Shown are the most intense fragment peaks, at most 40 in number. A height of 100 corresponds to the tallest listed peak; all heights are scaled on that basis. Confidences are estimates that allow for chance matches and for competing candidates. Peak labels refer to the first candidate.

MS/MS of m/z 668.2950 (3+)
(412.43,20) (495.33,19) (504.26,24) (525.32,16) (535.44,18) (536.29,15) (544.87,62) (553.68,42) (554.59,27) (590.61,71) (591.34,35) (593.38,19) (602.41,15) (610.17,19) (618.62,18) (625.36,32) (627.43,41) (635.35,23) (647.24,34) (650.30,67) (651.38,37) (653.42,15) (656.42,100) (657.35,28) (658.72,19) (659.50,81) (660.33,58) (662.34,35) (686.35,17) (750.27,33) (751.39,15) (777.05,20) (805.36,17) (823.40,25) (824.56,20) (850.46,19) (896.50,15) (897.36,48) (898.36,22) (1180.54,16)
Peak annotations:
m/z 635.35: y5
m/z 750.27: y6 +N(deam)
m/z 897.36: y7 +F
m/z 1180.54: y10 +PSV
m/z 590.61: y10²⁺
m/z 823.40: b7
m/z 412.43: b7²⁺
m/z 504.26: b9²⁺ +PS
m/z 553.68: b10²⁺ +V
m/z 627.43: b11²⁺ +F
m/z 805.36: b7-H2O
m/z 495.33: b9-H2O²⁺
m/z 544.87: b10-H2O²⁺
m/z 777.05: b14-H2O²⁺
m/z 625.36: b5 or y16³⁺
m/z 850.46: b15²⁺ or y15-H2O²⁺
m/z 662.34: prec-H2O³⁺
m/z 751.39: y6 M+1
m/z 898.36: y7 M+1
Best match: ERDHSPTPSVFN(deam)SDEER
Conf.: 90%
Monoisotopic mass: 2001.8664 Da; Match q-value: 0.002; Protein: Pre-mRNA 3'-end-processing factor FIP1 (Fip1l1, Q9D824); Location: 475-491; Protein's organism: Mus musculus

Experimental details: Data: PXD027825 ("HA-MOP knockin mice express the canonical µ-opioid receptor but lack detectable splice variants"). Taxonomy: Mus musculus. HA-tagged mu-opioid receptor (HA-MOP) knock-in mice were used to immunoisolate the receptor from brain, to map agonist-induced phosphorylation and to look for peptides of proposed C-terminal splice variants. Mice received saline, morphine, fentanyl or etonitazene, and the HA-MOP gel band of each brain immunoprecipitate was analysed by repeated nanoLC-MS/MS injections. Sample conditions: material: brain HA immunoprecipitate, HA-MOP gel band; genotype: HA-MOP knock-in (HA-tagged Oprm1); treatment: fentanyl; dose: 300 µg/kg i.p; time: 15 min; extract: anti-HA immunoprecipitation, in-gel tryptic digest. For digestion, trypsin was used. Spectra were recorded on LTQ Orbitrap Velos using CID fragmentation. MS2 resolution: low (0.5 m/z tolerance).